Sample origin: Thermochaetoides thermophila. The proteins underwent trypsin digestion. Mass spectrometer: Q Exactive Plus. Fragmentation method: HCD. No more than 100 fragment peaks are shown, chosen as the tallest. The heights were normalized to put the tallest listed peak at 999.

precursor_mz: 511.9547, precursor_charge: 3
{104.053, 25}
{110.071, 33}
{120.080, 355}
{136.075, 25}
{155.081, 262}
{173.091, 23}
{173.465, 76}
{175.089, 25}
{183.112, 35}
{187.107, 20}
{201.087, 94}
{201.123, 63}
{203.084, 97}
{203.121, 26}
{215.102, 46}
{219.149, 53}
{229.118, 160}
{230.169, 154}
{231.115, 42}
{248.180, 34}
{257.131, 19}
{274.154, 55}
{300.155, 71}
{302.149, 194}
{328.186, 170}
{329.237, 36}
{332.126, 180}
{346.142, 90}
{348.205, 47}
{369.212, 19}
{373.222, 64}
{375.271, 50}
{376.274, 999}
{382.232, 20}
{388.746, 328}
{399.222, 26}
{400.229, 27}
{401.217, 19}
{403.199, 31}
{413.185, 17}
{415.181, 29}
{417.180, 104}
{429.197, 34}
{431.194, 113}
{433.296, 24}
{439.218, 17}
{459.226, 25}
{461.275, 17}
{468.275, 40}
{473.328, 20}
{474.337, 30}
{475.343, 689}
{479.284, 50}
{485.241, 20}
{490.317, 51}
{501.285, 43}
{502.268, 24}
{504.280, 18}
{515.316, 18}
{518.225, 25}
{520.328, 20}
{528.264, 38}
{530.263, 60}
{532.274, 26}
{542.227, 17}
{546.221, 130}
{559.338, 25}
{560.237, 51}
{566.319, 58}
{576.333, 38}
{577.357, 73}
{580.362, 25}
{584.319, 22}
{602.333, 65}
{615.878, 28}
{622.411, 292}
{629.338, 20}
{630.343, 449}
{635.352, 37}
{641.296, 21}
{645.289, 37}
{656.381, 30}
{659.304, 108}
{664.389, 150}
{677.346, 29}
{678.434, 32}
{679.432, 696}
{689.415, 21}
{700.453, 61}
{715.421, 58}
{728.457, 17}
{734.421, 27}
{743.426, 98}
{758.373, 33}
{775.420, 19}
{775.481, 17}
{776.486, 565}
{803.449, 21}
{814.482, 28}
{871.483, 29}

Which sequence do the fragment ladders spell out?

Precursor record: m/z 511.9547 | charge 3+ | neutral mass 1532.842 Da.

y series, reading in from the C-terminus, initial value water plus a proton (19.018):
y1 376.274: +357.256 = K(+229.16)
y2 475.343: +99.069 = V
y3 622.411: +147.068 = F
y4 679.432: +57.021 = G
y5 776.486: +97.054 = P
Intact peptide (MH+) less the final y ion: 757.36 = an unresolved gap

b series from the N-terminal end, starting value H+ (1.007):
b2 229.118: +228.111 = a gap, perhaps D + L/I, or E + V, or M + P
b3 328.186: +99.068 = V
b4 459.226: +131.040 = M
b5 530.263: +71.037 = A
b6 659.304: +129.041 = E
b7 758.373: +99.069 = V

What the steps support is <gap 228.111>VMAEVPGFVK(+229.16); they leave the rest open.

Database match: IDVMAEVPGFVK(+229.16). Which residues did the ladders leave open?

ID accounts for the 228.111 gap (calc. 228.111).
Calculated mass 1532.848 Da; observed 1532.842 Da.

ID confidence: confident
Labelled peaks: 376.274 = y1 | 679.432 = y4 | 475.343 = y2 | 776.486 = y5 | 120.080 = imm(F) | 388.746 = y5(2+) | 622.411 = y3 | 155.081 = internal-PG | 302.149 = internal-PGF | 332.126 = internal-MAE | 328.186 = b3 | 229.118 = b2 | 230.169 = whole tag | 431.194 = internal-VMAE | 659.304 = b6 | 417.180 = internal-DVMA | 203.084 = internal-MA | 201.087 = internal-AE | 346.142 = internal-DVM | 300.155 = internal-AEV | 201.123 = a2 | 530.263 = b5 | 215.102 = internal-DV | 231.115 = internal-VM | 758.373 = b7 | 203.121 = internal-VM-CO | 175.089 = internal-MA-CO | 459.226 = b4 | 104.053 = imm(M) | 502.268 = a5 | 173.091 = internal-AE-CO | 641.296 = b6-H2O | 187.107 = internal-DV-CO | 401.217 = internal-VPGF